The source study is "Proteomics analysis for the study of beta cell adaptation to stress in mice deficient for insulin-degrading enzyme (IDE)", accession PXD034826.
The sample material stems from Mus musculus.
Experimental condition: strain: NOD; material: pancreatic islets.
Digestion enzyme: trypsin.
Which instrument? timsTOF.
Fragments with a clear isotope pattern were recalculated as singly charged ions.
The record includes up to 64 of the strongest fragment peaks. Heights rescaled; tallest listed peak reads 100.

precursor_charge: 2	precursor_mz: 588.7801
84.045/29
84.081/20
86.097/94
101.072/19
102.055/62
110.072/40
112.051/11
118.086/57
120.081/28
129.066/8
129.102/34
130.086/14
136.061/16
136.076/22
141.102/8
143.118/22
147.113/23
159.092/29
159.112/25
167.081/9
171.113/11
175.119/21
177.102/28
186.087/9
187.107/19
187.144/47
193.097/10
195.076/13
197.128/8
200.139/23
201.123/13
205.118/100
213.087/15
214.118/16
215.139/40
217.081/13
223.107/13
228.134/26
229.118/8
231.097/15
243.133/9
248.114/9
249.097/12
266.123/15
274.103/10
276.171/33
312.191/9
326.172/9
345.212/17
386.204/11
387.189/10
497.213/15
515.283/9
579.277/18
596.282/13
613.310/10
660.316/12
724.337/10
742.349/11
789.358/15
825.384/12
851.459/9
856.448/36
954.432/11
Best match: QHTFVETESV - 0.99
Chemical formula: C51H77N13O19
Calculated monoisotopic mass: 1175.5459 Da
Bonds covered: 5 of 9
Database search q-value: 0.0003
Peak labels:
- 205.118: y2
- 102.055: imm. E
- 118.086: y1
- 110.072: imm. H
- 84.045: imm. E-H2O
- 120.081: imm. F
- 101.072: a1
- 187.107: y2-H2O
- 266.123: b2
- 497.213: b4-NH3
- 596.282: b5-NH3
- 249.097: b2-NH3
- 825.384: b7-H2O
- 742.349: b6
- 954.432: b8-H2O
- 724.337: b6-H2O
- 613.310: b5
- 248.114: b2-H2O